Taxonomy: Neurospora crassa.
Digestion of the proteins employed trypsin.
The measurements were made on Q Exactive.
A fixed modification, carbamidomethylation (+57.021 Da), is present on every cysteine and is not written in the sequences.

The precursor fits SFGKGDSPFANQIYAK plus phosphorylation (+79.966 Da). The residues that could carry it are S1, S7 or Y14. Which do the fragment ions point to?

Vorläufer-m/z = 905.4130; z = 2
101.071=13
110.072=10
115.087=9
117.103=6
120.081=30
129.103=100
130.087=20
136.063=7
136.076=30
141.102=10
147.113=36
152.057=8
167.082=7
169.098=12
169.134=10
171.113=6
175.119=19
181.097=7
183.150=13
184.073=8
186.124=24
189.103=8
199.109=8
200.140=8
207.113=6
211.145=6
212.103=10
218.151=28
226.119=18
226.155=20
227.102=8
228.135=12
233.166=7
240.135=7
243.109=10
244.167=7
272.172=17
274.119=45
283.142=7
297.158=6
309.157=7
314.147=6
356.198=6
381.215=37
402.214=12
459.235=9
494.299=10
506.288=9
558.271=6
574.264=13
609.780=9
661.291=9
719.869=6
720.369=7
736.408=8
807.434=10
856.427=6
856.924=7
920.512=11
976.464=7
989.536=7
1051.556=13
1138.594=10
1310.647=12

ion(s): y13 2+ at 719.869, y10 at 1138.594 and y12 at 1310.647 | fits: S1 | does not fit: S7. A modification at S1 accounts for y3 at 381.215, y9 at 1051.556 and y12 at 1310.647, whereas one at Y14 does not. The site turns out to be S1: S[+79.9663]FGKGDSPFANQIYAK.

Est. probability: 0.99
Labelled peaks:
- 129.103: y1-H2O
- 274.119: b3-H3PO4
- 381.215: y3
- 147.113: y1
- 120.081: imm. F
- 136.076: imm. Y
- 218.151: y2
- 186.124: int GK
- 130.087: y1-NH3
- 574.264: b6-H3PO4
- 1051.556: y9
- 101.071: imm. Q
- 1310.647: y12
- 402.214: b4-H3PO4
- 1138.594: y10
- 243.109: int NQ
- 807.434: y7
- 494.299: y4
- 661.291: b7-H3PO4
- 459.235: b5-H3PO4
- 609.780: b12-H3PO4 2+
- 200.140: y2-H2O
- 736.408: y6
- 856.924: p-H3PO4 2+ iso1
- 976.464: b10-H3PO4
- 720.369: y13 2+ iso1
- 719.869: y13 2+
- 558.271: int PFANQ
- 856.427: p-H3PO4 2+
- 314.147: int ANQ